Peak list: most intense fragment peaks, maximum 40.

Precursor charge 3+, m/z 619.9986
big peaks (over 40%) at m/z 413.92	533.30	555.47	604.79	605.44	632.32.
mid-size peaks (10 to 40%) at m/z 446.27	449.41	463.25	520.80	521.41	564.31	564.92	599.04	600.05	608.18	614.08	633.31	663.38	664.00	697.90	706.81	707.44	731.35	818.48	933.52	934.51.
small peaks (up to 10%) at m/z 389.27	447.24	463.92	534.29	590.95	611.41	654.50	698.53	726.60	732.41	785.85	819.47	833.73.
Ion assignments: 389.27 is y3+; 446.27 is y4+; 533.30 is y5+; 632.32 is y6+; 731.35 is y7+; 818.48 is y8+; 933.52 is y9+; 413.92 is b6++; 463.25 is b7++; 520.80 is b8++; 564.31 is b9++; 663.38 is b11++; 706.81 is b12++; 785.85 is b14++; 555.47 is b9-H2O++; 604.79 is b10-H2O++; 654.50 is b11-H2O++; 697.90 is b12-H2O++; 726.60 is b13-H2O++; 447.24 is y4+ 13C; 534.29 is y5+ 13C; 633.31 is y6+ 13C; 732.41 is y7+ 13C; 819.47 is y8+ 13C; 934.51 is y9+ 13C
Possible identities:
#1 [TMT6plex]-VHSSADVDSVVSGTLR (prob. 99%)
Modified residues: a TMT 6/10/11-plex tag on the N-terminus
Formula: C75[13C]4H133N22[15N]O28
Monoisotopic mass: 1856.9795 Da
Cleavages seen: 9 of 15
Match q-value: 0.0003
Precursor neutral mass: 1856.974 Da
Cleavage: one end was not made by the enzyme
Residues whose order the peaks leave open: V1-D6, L15-R16

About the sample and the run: The sample originates from Rattus norvegicus. Conditions of this sample: strain: Han Wistar (RjHan:WI); time: 12 weeks on diet; diet: CDAA and CSAA animals mixed in one TMT plex. Cleaved with trypsin. Spectra were acquired by CID fragmentation; the instrument was Orbitrap Fusion Lumos. MS2 resolution: low (0.5 m/z tolerance).